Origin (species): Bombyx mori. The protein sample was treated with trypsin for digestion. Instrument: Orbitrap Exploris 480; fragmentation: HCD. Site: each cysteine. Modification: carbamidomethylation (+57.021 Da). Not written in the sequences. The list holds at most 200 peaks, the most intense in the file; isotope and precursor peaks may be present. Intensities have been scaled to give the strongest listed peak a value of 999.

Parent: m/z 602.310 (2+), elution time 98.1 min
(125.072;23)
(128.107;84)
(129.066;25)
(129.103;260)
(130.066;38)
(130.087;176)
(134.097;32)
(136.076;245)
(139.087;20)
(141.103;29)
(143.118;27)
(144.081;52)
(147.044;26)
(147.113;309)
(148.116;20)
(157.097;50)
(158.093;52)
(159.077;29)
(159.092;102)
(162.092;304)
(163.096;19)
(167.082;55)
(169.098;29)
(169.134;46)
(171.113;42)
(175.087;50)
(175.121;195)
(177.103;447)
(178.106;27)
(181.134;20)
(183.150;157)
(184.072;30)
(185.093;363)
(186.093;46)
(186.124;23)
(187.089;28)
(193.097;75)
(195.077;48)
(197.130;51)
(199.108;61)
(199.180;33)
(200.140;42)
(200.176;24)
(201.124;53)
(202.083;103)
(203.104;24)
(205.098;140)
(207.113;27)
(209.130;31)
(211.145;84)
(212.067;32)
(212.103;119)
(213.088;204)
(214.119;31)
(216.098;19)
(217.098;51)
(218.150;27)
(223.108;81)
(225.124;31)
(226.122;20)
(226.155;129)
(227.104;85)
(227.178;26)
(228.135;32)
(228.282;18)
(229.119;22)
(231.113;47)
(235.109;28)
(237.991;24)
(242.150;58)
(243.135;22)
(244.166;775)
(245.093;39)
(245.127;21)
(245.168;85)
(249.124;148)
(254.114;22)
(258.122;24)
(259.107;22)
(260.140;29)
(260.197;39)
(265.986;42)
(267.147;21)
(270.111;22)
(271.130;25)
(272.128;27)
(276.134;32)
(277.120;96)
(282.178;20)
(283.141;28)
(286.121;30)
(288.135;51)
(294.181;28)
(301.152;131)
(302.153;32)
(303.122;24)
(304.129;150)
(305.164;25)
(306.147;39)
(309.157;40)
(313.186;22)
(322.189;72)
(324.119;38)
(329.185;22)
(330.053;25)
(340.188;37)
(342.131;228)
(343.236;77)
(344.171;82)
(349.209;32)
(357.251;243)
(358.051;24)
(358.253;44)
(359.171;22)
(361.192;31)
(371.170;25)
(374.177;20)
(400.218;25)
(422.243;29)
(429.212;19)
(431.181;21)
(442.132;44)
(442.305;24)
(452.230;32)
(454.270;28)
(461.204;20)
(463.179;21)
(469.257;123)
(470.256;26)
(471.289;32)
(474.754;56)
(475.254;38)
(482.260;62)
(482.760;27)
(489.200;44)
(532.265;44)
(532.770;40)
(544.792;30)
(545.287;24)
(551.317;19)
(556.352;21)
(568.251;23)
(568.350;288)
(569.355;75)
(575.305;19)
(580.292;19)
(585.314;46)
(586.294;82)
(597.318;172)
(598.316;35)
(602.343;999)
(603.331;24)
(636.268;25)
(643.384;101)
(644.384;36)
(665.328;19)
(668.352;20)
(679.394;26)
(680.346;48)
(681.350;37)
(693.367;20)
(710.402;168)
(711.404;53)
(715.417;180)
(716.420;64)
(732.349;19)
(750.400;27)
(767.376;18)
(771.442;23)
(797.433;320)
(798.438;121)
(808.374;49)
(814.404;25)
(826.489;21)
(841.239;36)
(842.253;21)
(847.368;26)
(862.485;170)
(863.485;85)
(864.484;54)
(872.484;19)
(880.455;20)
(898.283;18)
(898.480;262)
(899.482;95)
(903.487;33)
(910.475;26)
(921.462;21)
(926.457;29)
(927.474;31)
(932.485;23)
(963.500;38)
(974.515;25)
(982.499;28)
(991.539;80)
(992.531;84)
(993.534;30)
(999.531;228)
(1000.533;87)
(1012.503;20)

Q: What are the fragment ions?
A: a(2)+ 185.093, y(1)+ 147.113, y(5)+ 568.350, y(1)-H2O+ 129.103, y(3)+ 357.251, b(3)+ 342.131, b(2)+ 213.088, y(6)+ 715.417, y(1)-NH3+ 130.087, y(7)+ 862.485, y(7)+ isotope 863.485, y(5)+ isotope 569.355, y(6)+ isotope 716.420, y(7)+ 2nd isotope 864.484, b(2)-H2O+ 195.077, y(3)+ isotope 358.253, b(4)+ 489.200, int. PNP 309.157, y(2)+ 260.197, b(3)-H2O+ 324.119, y(9)++ 544.792, int. PNPL 422.243, y(4)-NH3+ 454.270, b(7)+ 847.368, b(5)+ 636.268, int. FPN 359.171, a(4)+ 461.204, y(1)+ isotope 148.116, y(5)-NH3+ 551.317

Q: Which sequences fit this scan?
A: DPEFFPNPLK
Chance of being right: 0.90

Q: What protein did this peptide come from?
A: unspecific monooxygenase (CYP9A20, A3RKJ5), residues 437 to 446 (other genes whose proteins hold it: 1).